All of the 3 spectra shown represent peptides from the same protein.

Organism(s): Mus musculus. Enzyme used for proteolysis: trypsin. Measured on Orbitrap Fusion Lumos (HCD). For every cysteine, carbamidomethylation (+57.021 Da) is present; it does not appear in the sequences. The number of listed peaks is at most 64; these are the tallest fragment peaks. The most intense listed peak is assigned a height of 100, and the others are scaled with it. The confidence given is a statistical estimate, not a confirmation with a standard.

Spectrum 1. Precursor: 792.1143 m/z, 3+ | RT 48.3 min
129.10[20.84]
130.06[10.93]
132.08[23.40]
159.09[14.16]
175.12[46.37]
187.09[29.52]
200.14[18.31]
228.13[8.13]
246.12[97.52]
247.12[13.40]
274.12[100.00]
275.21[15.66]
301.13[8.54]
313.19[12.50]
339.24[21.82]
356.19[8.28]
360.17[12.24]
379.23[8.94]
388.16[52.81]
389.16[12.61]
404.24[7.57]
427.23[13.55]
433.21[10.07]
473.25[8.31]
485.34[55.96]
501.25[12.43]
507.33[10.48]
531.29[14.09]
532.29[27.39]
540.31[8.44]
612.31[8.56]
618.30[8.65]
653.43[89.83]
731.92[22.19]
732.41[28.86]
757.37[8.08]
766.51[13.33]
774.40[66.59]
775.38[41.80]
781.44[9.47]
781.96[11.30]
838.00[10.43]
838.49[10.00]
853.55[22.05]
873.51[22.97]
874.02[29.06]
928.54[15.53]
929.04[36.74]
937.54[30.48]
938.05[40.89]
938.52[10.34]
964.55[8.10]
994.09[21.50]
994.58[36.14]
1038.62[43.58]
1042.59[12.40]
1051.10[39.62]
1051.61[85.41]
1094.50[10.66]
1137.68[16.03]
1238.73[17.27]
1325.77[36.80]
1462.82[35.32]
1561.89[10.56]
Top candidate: SWNIQALVHSTVGQSLPAPLKK (very strong, 99%)
Ions assigned: 129.10 -> y1-18 | 159.09 -> imm W | 200.14 -> int NI-28 | 228.13 -> int NI | 246.12 -> a2 | 274.12 -> b2 | 275.21 -> y2 | 301.13 -> int WN | 313.19 -> int IQA | 339.24 -> int PLK | 356.19 -> int NIQ | 360.17 -> a3 | 379.23 -> int LPAP | 388.16 -> b3 | 427.23 -> int NIQA | 473.25 -> a4 | 485.34 -> y4 | 501.25 -> b4 | 507.33 -> int PAPLK | 653.43 -> y6 | 731.92 -> y14^2 | 766.51 -> y7 | 781.44 -> y15^2 | 838.00 -> y16^2 | 853.55 -> y8 | 873.51 -> y17^2 | 874.02 -> y17^2 13C | 928.54 -> y18-18^2 | 929.04 -> y18-17^2 | 937.54 -> y18^2 | 938.05 -> y18^2 13C | 994.09 -> y19^2 | 994.58 -> y19^2 13C | 1038.62 -> y10 | 1042.59 -> y20-17^2 | 1051.10 -> y20^2 | 1051.61 -> y20^2 13C | 1238.73 -> y12 | 1325.77 -> y13 | 1462.82 -> y14 | 1561.89 -> y15

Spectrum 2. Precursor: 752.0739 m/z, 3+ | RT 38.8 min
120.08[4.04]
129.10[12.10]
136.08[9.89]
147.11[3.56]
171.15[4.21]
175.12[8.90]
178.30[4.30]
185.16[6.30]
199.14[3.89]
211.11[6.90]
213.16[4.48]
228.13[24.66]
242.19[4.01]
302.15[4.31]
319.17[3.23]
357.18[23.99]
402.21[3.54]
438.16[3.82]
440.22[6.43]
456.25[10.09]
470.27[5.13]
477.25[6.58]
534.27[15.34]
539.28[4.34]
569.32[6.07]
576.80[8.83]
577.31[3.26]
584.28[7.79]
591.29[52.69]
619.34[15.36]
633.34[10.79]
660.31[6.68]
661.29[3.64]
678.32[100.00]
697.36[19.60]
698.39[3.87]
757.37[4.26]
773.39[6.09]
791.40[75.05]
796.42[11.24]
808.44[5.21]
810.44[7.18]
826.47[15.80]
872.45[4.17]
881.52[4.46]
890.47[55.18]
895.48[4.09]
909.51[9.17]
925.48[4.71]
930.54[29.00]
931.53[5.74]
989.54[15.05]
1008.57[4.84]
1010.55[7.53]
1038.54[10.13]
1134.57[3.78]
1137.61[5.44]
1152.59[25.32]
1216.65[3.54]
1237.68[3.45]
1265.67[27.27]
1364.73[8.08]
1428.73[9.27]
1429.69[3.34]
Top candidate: VQEVLKEPDGGLVVLSGGGTSGR (very strong, 99%)
Ions assigned: 171.15 -> int VV-28 | 175.12 -> y1 | 185.16 -> int VL-28 | 199.14 -> int VV | 211.11 -> b2-17 | 213.16 -> int VL | 228.13 -> b2 | 242.19 -> int LK | 302.15 -> y3-17 | 319.17 -> y3 | 357.18 -> b3 | 402.21 -> y4-18 | 440.22 -> int PDGGL | 456.25 -> b4 | 477.25 -> y5 | 534.27 -> y6 | 539.28 -> b10-18^2 | 576.80 -> b11^2 | 591.29 -> y7 | 633.34 -> b12^2 | 660.31 -> y8-18 | 661.29 -> y8-17 | 678.32 -> y8 | 773.39 -> y9-18 | 791.40 -> y9 | 826.47 -> b7 | 872.45 -> y10-18 | 890.47 -> y10 | 989.54 -> y11 | 1010.55 -> a9 | 1038.54 -> b9 | 1134.57 -> b11-18 | 1152.59 -> b11 | 1237.68 -> a12 | 1265.67 -> b12 | 1364.73 -> b13 | 1428.73 -> y16

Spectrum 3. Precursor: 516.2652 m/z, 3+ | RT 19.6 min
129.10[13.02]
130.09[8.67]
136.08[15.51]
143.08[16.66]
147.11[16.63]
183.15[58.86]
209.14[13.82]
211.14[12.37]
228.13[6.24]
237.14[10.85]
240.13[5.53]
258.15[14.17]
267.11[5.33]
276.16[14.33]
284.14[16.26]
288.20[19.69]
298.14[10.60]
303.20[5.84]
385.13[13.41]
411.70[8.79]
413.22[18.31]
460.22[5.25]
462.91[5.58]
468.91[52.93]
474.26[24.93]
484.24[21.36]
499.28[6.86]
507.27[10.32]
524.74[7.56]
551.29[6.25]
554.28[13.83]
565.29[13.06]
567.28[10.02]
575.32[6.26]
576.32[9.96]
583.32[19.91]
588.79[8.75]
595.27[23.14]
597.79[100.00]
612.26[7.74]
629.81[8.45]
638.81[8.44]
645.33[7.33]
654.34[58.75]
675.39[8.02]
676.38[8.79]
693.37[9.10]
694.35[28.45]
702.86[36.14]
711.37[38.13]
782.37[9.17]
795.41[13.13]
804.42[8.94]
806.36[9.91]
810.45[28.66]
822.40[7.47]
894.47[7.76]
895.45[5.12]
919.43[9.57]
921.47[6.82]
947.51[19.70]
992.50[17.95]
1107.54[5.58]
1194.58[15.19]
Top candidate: AAPISCHVQVAHEK (very strong, 99%)
Ions assigned: 129.10 -> y1-18 | 130.09 -> y1-17 | 143.08 -> b2 | 147.11 -> y1 | 183.15 -> int PI-28 | 209.14 -> int HV-28 | 211.14 -> int PI | 228.13 -> int VQ | 237.14 -> int HV | 240.13 -> b3 | 258.15 -> y2-18 | 267.11 -> int HE | 276.16 -> y2 | 385.13 -> int SCH | 413.22 -> y3 | 468.91 -> y12^3 | 474.26 -> y8^2 | 554.28 -> y9^2 | 583.32 -> y5 | 588.79 -> y10-18^2 | 595.27 -> int PISCH | 597.79 -> y10^2 | 645.33 -> y11-18^2 | 654.34 -> y11^2 | 693.37 -> y6-18 | 694.35 -> y6-17 | 702.86 -> y12^2 | 711.37 -> y6 | 810.45 -> y7 | 947.51 -> y8 | 1107.54 -> y9 | 1194.58 -> y10

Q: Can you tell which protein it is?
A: Glucokinase regulatory protein (Gckr, Q91X44).

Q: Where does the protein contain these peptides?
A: VQEVLKEPDGGLVVLSGGGTSGR (90-112), SWNIQALVHSTVGQSLPAPLKK (430-451), AAPISCHVQVAHEK (554-567).

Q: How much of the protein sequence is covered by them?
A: The sequence coverage is 59 of 623 residues, equal to 9%.